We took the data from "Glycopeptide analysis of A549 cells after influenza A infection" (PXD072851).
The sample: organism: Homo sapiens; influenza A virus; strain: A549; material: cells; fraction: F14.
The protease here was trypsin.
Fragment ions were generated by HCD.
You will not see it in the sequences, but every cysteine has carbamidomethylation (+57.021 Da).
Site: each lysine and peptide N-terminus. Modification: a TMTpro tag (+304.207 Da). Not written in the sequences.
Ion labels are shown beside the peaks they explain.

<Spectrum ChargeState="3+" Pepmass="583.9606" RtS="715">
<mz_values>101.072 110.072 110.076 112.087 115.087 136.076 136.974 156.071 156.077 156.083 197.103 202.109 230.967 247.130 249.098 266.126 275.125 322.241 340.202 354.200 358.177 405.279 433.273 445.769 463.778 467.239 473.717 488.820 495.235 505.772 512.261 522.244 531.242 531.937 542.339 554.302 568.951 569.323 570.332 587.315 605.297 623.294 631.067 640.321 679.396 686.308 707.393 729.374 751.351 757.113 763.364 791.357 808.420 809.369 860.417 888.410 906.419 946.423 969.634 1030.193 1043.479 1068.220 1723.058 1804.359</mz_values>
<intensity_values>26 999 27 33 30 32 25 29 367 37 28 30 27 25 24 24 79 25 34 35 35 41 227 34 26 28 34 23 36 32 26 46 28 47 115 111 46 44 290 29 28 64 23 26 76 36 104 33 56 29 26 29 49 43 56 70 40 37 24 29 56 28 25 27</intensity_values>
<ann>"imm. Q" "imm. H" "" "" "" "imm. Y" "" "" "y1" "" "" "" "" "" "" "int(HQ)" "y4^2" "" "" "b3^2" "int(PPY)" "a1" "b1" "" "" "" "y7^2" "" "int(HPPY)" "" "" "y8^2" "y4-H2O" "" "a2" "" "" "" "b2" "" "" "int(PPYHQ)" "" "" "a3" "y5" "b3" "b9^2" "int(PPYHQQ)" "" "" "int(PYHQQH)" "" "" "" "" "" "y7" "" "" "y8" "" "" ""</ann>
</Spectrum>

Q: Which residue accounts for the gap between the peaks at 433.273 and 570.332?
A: gap=137.059; residue=histidine (H); residue mass=137.059

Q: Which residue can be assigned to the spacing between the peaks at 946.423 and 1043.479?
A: The separation is 97.056, consistent with proline (P) at residue mass 97.053.

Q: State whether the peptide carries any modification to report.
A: No, there is none to report.

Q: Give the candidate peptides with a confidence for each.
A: QHHPPYHQQHH - confident

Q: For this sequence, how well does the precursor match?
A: Against the calculated m/z of 583.9596, the error is +1.8 ppm.

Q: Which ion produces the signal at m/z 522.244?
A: The peak at m/z 522.244 is assigned to y8^2, which represents the last 8 residues (PPYHQQHH), charge 2+.